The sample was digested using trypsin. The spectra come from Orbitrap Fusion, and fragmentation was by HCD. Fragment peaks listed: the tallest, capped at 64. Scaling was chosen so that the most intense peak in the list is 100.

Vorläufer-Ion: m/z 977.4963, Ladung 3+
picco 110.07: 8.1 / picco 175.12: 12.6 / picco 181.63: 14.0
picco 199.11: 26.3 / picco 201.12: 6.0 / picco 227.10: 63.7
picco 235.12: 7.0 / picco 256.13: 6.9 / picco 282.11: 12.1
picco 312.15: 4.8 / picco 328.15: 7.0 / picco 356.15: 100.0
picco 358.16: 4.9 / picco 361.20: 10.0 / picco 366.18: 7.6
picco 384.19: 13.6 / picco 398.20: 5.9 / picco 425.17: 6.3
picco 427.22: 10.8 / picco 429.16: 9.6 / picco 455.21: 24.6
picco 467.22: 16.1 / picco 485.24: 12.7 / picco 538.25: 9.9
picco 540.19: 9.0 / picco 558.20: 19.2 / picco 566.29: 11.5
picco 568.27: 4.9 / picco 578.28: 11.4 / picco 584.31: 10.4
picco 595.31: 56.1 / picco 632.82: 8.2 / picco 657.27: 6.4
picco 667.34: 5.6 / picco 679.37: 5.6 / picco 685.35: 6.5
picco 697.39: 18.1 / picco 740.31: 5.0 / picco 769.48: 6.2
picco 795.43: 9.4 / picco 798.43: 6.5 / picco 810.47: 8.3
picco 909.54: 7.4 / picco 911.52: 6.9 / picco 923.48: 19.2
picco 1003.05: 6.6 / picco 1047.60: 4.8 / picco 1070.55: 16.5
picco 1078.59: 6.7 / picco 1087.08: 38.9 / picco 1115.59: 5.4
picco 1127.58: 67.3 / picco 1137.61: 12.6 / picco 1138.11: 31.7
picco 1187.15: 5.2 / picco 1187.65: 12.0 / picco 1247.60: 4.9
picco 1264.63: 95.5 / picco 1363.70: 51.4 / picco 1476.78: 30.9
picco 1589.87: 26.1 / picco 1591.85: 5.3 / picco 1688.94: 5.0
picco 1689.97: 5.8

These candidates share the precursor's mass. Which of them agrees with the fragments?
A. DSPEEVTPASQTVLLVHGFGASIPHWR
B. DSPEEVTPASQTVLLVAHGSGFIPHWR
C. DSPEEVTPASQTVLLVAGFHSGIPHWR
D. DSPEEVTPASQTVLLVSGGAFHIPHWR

A, DSPEEVTPASQTVLLVHGFGASIPHWR. b and y ions matched to peaks: 20 for A, 17 for B, 17 for C and 17 for D.

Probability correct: 0.99
Fragment annotation:
356.15  int PEE
1264.63  y11
1127.58  y10
227.10  int PE
595.31  y4
1363.70  y12
1087.08  y20 2+
1138.11  y21 2+ 13C
1476.78  y13
199.11  int TP
1589.87  y14
455.21  int PEEV
923.48  y8
558.20  b5
1070.55  y9
384.19  int PASQ
485.24  int PASQT
175.12  y1
1137.61  y21 2+
282.11  b3-H2O
1187.65  y22 2+ 13C
578.28  y4-NH3
427.22  int EVTP
584.31  int PASQTV
361.20  y2
429.16  b4
795.43  y6
540.19  b5-H2O
632.82  y11 2+
110.07  Imm-H
235.12  int PH
256.13  int PAS
1003.05  y18 2+
657.27  b6
201.12  int VT
1187.15  y22 2+
1688.94  y15
740.31  b7-H2O
1247.60  y11-NH3
358.16  int EEV